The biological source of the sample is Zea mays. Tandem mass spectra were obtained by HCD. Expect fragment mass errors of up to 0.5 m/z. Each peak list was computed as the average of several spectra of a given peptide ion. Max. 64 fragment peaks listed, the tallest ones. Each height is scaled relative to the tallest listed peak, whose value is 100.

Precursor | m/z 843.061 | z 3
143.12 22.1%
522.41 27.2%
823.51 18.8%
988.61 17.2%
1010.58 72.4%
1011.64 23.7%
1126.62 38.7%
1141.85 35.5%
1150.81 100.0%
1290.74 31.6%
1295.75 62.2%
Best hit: NLYGSSHGTDTVGLDSTGDYPSRK
Reliability: 60%
Assignments: y9 (1010.58) | y12 (1295.75) | y22++ (1150.81) | y2-H2O++ (143.12) | y9 iso1 (1011.64)